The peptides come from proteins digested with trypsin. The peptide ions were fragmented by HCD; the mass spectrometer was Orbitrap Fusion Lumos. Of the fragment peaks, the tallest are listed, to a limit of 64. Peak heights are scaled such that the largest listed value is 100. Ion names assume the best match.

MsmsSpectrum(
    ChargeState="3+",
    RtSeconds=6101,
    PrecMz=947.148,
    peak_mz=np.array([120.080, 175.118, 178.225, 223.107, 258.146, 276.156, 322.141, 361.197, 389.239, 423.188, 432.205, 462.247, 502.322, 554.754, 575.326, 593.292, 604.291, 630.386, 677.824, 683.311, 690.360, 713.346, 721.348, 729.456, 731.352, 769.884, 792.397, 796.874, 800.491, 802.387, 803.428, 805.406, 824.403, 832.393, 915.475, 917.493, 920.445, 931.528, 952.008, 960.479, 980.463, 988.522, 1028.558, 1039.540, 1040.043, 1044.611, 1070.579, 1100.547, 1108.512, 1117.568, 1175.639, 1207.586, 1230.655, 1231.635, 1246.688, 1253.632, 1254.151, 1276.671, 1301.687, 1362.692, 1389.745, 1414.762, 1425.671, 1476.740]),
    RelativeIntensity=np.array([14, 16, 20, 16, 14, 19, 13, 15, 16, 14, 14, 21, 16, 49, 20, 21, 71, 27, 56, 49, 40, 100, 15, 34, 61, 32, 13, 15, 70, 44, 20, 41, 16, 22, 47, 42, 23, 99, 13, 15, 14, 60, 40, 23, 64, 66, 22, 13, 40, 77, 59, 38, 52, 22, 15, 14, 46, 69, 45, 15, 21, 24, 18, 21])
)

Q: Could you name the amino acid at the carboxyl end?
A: That is arginine (R).

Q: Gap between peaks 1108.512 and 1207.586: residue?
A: The distance between the peaks is 99.074, which fits the residue mass of valine (V), 99.068.

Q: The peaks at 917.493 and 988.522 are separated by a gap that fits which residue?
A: Between the peaks lies a gap of 71.029, matching alanine (A), for which the residue mass is 71.037.

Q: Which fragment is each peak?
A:
ion	m/z
y1 +R	175.12
y2 +W	361.20
y3 +T	462.25
y4 +L	575.33
y5 +D	690.36
y6 +L	803.43
y7 +N	917.49
y8 +A	988.52
y9 +E	1117.57
y10 +L	1230.66
y11 +A	1301.69
y12 +L	1414.76
b8	683.31
b13	1108.51
b13²⁺	554.75
b14 +V	1207.59
b14²⁺	604.29
b15²⁺ +F	677.82
b16 +A	1425.67
b16²⁺	713.35
b17²⁺ +L	769.88
b18²⁺ +A	805.41
y9-NH3	1100.55
b26-NH3²⁺	1231.64
imm(F)	120.08

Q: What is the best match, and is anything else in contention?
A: {"HSGTSAAAPEAAGVFALALEANLDLTWR": "90%"}

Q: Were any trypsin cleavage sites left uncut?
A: No, none.

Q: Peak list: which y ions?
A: y1, y2, y3, y4, y5, y6, y7, y8, y9, y10, y11 and y12.